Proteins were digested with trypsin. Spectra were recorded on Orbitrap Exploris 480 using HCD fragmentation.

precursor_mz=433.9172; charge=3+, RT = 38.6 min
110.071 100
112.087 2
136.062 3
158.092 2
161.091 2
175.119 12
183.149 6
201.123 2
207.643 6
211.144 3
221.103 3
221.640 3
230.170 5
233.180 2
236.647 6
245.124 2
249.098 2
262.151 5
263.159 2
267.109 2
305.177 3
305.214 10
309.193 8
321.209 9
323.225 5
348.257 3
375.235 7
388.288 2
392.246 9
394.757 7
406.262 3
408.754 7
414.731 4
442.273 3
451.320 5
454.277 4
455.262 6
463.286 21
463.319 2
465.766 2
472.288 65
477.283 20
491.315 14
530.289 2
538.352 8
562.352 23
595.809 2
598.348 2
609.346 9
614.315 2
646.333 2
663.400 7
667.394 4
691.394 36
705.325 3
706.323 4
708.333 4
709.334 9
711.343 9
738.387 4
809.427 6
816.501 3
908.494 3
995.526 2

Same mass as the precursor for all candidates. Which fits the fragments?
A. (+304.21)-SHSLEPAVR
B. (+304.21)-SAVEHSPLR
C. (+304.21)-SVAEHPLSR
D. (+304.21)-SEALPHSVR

Answer: C

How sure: near certain, 99%
Fragment ions: 175.12 -> y(1); 262.15 -> y(2); 375.24 -> y(3); 472.29 -> y(4); 236.65 -> y(4)++; 609.35 -> y(5); 305.18 -> y(5)++; 738.39 -> y(6); 809.43 -> y(7); 908.49 -> y(8); 392.25 -> b(1); 491.32 -> b(2); 562.35 -> b(3); 691.39 -> b(4); 414.73 -> b(5)++; 158.09 -> y(1)-NH3; 245.12 -> y(2)-NH3; 454.28 -> y(4)-H2O; 455.26 -> y(4)-NH3; 463.32 -> a(2); 663.40 -> a(4); 183.15 -> int. PL-CO; 201.12 -> int. LS; 211.14 -> int. PL; 249.10 -> int. EH-H2O; 267.11 -> int. EH; 110.07 -> immonium H; 112.09 -> immonium R-NH3; 305.21 -> cleaved tag